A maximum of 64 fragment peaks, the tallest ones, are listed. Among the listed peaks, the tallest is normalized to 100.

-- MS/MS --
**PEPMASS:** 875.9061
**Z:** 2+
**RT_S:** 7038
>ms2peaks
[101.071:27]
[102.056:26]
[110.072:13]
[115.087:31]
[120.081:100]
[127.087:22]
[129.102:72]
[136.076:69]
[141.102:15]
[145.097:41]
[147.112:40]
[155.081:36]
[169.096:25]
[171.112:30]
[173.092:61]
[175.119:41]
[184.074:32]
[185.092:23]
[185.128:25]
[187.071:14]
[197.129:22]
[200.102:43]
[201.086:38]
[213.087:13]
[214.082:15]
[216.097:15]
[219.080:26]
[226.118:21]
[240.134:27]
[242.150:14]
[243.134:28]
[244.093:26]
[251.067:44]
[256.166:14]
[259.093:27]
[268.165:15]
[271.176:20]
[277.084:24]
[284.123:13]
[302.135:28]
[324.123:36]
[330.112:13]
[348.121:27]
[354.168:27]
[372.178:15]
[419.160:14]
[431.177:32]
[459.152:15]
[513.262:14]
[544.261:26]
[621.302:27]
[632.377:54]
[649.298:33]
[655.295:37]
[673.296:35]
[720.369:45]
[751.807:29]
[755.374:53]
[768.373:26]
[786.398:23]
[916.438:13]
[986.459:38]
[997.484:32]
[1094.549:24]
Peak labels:
324.123 y3 +M(ox)AS
173.092 b2 +TA
302.135 b3 +E
431.177 b4 +E
544.261 b5 +L
986.459 b9
155.081 b2-H2O
284.123 b3-H2O
655.295 b6-H2O
768.373 b7-H2O
145.097 a2
330.112 AEM(ox)-H2O internal
348.121 AEM(ox) internal
354.168 EEL-H2O internal
372.178 EEL internal
419.160 AEM(ox)A internal
101.071 Q immonium
102.056 E immonium
ID: TAEELELEALQAEM(ox)AS
Confidence in the match: 0.99
PTMs: oxidation on M14
Formula: C72H119N17O31S
Intensity explained: 27%
Cleavages seen: 6 of 15
Protein: Uncharacterized protein (D9Q98_006174, A0A9D4TY67)
Protein's organism: Chlorella vulgaris
Stretches of unproven order: T1-A2, E6-A9, L10-E13, M14-S16

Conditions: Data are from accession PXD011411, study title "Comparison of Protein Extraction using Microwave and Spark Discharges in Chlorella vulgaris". Source organism: Chlorella vulgaris. Sample conditions: material: whole cells; treatment: spark discharge; extract: pellet; time: directly processed. Digestion enzyme: trypsin. Instrument = Q Exactive; fragmentation = HCD.